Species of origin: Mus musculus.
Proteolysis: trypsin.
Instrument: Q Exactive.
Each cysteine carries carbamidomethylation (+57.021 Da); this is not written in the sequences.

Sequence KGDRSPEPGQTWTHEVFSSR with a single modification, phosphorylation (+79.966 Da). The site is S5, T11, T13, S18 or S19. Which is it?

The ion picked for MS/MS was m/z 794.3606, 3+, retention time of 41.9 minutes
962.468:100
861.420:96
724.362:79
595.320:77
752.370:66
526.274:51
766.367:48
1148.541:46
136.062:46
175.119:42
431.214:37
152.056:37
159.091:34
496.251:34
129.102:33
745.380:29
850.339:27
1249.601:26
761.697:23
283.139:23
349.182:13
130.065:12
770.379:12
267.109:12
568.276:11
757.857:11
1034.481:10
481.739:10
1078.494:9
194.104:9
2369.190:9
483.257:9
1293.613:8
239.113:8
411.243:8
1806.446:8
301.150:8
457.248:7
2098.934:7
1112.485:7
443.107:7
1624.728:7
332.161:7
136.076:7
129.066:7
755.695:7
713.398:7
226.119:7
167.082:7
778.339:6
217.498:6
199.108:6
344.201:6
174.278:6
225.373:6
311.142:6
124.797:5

The fragment evidence, y13++ at 766.367, b7 at 850.339 and y10 at 1249.601, agrees with S5 but not with T11. y13++ at 766.367, y8 at 962.468 and y9 at 1148.541 will fit S5 but will not fit T13. Fits S5, not S18: y6 at 724.362, y7 at 861.420 and y8 at 962.468. The peptide is KGDRS(+79.97)PEPGQTWTHEVFSSR, with the modification on S5.

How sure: near certain, 99%
Annotation: W immonium 159.09, y1 175.12, int TH 239.11, int HE 267.11, b3-H2O 283.14, b3 301.15, y3-NH3 332.16, y3 349.18, y7++ 431.21, b4 457.25, y8++ 481.74, y4 496.25, b5-H3PO4 526.27, b11-H3PO4++ 568.28, y5 595.32, y6 724.36, b7-H3PO4 752.37, y13-NH3++ 757.86, precursor-H3PO4+++ 761.70, y13++ 766.37, b7 850.34, y7 861.42, y8 962.47, y9 1148.54, y10 1249.60